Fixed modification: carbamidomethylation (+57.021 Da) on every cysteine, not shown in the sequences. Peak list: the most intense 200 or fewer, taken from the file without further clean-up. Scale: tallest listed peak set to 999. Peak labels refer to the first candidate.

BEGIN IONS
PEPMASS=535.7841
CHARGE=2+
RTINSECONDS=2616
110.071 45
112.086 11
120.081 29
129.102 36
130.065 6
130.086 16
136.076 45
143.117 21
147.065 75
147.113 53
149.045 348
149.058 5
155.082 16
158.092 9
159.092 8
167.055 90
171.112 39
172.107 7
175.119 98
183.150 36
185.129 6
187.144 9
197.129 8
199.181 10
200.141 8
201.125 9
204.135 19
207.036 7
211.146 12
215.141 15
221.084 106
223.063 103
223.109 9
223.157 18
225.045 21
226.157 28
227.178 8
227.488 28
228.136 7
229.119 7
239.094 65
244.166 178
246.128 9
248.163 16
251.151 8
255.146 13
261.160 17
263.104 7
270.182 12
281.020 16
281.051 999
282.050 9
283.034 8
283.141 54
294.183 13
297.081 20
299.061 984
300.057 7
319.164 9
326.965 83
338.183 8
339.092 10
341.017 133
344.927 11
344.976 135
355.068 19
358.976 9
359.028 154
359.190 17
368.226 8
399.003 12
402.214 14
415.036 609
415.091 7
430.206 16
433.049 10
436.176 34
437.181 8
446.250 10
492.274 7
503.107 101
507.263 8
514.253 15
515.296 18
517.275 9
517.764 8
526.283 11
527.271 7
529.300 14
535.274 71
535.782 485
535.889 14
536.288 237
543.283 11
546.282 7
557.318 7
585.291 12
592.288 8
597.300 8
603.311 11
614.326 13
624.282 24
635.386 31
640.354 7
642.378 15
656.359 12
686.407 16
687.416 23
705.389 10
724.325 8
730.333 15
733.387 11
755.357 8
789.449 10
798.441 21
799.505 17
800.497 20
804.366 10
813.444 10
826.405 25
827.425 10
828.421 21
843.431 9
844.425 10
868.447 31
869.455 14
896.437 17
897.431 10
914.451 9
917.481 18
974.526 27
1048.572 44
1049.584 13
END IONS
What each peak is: no ion series assigned
ID: no confident match
Observed mass: 1069.554 Da

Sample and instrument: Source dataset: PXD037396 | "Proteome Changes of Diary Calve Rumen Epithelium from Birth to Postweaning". Organism of origin: Bos taurus. The sample: strain: Holstein; material: rumen epithelium. Protease used: trypsin. Acquisition: HCD on Q Exactive HF.